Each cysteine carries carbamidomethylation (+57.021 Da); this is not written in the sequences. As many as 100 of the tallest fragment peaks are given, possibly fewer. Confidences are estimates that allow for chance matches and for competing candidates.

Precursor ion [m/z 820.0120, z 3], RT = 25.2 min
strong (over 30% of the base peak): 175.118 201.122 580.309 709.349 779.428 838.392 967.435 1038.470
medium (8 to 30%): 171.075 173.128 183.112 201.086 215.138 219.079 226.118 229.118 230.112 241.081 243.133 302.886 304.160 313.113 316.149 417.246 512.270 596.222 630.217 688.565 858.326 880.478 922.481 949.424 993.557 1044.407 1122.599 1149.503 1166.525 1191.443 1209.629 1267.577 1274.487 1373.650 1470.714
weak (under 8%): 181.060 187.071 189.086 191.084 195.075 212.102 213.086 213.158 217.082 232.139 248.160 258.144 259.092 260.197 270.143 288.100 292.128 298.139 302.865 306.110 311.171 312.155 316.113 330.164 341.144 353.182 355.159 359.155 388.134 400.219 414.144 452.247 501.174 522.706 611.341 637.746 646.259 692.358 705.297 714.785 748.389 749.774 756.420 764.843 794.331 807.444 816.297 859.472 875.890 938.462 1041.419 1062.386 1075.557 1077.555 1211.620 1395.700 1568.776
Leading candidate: DLSEM[+15.9949]HEWM[+15.9949]TQAEEEYLER (99%)
Elemental formula: C103H152N26O40S2
Theoretical neutral mass: 2457.0101 Da
Precursor error: +1.7 ppm
Source protein: Dystrophin (Dmd, P11531)
Location: 1167-1185
Species: Mus musculus
Fragment assignments: 175.118 is y(1), 189.086 is int(SE-CO), 201.086 is int(AE), 201.122 is a(2), 212.102 is int(TQ-H2O), 215.138 is int(LE-CO), 217.082 is int(SE), 229.118 is b(2), 230.112 is int(TQ), 241.081 is int(EE-H2O), 243.133 is int(LE), 259.092 is int(EE), 298.139 is b(3)-H2O, 304.160 is y(2), 312.155 is int(LSE-H2O), 316.149 is b(3), 330.164 is int(LSE), 388.134 is int(EEE), 400.219 is y(3)-NH3, 414.144 is int(EM[+15.9949]H), 417.246 is y(3), 501.174 is int(SEM[+15.9949]H), 522.706 is b(8)^2+, 580.309 is y(4), 596.222 is b(9)^2+, 637.746 is b(10)-H2O^2+, 709.349 is y(5), 794.331 is b(7)-CH4SO, 838.392 is y(6), 858.326 is b(7), 949.424 is y(7)-H2O, 967.435 is y(7), 1038.470 is y(8), 1044.407 is b(8), 1149.503 is y(9)-NH3, 1166.525 is y(9), 1191.443 is b(9), 1267.577 is y(10), 1274.487 is b(10)-H2O

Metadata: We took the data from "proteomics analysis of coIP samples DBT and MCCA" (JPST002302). The material is from Mus musculus. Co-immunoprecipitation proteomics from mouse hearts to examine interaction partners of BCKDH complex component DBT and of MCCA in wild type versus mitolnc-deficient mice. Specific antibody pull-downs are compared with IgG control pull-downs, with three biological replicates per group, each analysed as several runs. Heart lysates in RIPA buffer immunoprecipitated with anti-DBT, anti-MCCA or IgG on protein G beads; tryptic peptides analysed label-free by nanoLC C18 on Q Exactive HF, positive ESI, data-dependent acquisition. Proteolysis was carried out with trypsin. Fragmentation | HCD.